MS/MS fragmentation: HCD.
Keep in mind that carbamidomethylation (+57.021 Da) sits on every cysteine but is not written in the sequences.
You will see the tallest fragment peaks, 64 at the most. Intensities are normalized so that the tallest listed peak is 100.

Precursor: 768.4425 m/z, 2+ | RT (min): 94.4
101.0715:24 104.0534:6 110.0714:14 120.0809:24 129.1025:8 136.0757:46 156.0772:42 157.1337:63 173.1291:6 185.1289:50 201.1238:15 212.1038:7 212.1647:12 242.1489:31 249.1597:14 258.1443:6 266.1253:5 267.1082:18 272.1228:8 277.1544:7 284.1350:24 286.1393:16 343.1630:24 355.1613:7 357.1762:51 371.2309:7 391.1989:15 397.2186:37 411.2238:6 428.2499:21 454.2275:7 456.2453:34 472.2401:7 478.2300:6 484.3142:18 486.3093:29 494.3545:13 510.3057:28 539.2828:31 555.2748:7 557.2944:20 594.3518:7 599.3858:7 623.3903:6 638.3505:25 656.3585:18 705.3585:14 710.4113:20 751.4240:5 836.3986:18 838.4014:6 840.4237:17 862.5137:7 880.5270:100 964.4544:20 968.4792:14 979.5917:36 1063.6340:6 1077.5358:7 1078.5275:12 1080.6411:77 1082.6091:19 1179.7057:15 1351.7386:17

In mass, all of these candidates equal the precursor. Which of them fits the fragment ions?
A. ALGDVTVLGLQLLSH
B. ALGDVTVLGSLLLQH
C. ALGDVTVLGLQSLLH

(B)
The b and y ion matches total 13 for A, 17 for B and 13 for C.

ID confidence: 99%
Explained peaks:
* 880.5270 = y8
* 1080.6411 = y10
* 157.1337 = a2
* 357.1762 = b4
* 185.1289 = b2
* 156.0772 = y1
* 397.2186 = y3
* 979.5917 = y9
* 456.2453 = b5
* 539.2828 = b6-H2O
* 242.1489 = b3
* 510.3057 = y4
* 638.3505 = b7-H2O
* 284.1350 = y2
* 101.0715 = immonium Q
* 428.2499 = a5
* 710.4113 = y6
* 557.2944 = b6
* 656.3585 = b7
* 267.1082 = y2-NH3
* 1351.7386 = y13
* 286.1393 = int(LGD)
* 1179.7057 = y11
* 201.1238 = int(VT)
* 110.0714 = immonium H
* 272.1228 = int(GDV)
* 862.5137 = y8-H2O
* 371.2309 = int(TVLG)
* 173.1291 = int(VT-CO)
* 623.3903 = y5
* 1063.6340 = y10-NH3
* 258.1443 = int(LGS)
* 266.1253 = y2-H2O
* 751.4240 = b8-H2O